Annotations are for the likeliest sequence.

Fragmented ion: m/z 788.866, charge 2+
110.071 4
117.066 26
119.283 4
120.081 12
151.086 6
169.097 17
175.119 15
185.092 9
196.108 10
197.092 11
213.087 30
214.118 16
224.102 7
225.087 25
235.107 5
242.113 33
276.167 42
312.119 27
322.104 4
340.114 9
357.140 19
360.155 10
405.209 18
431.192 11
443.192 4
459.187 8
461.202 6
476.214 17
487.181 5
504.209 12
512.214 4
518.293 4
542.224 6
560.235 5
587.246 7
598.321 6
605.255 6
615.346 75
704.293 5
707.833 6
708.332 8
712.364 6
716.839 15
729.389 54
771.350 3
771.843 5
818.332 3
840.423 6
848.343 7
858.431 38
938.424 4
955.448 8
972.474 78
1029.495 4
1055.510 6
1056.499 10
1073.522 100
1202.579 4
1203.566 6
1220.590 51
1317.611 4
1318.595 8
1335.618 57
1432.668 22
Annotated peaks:
175.119,y1 +R
276.167,y2 +T
405.209,y3 +E
518.293,y4 +L
615.346,y5 +P
729.389,y6 +N
858.431,y7 +E
972.474,y8 +N
1073.522,y9 +T
1220.590,y10 +F
1335.618,y11 +D
1432.668,y12 +P
716.839,y12++
242.113,b2 +[Carbamidomethyl]-SP
357.140,b3 +D
504.209,b4 +F
605.255,b5 +T
848.343,b7 +NE
598.321,y5-NH3
712.364,y6-NH3
840.423,y7-H2O
955.448,y8-NH3
1055.510,y9-H2O
1056.499,y9-NH3
1202.579,y10-H2O
1203.566,y10-NH3
1317.611,y11-H2O
1318.595,y11-NH3
707.833,y12-H2O++
708.332,y12-NH3++
224.102,b2-H2O
587.246,b5-H2O
117.066,a1
214.118,a2
476.214,a4
185.092,int. PD-CO
213.087,int. PD
360.155,int. PDF
459.187,int. TNEN
461.202,int. PDFT
704.293,int. PDFTNE
120.081,imm F
First choice: [Carbamidomethyl]-SPDFTNENPLETR [0.75]; else other [0.25]
Neutral mass: 1575.717 Da

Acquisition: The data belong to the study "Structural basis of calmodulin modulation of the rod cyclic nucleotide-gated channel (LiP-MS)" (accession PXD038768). The sample material stems from Bos taurus. Limited proteolysis coupled to mass spectrometry (LiP-MS) was used to map structural changes in the rod cyclic nucleotide-gated channel when it binds calmodulin, directly in native bovine rod outer segment membranes. Membrane suspensions were incubated with increasing amounts of calmodulin (0-3 ug) and briefly digested with proteinase K (LiP), or mock-treated with water as trypsin-only controls, in quadruplicates. Peptides were generated by digestion with trypsin. Note that the data were acquired on Orbitrap Exploris 480 with HCD fragmentation.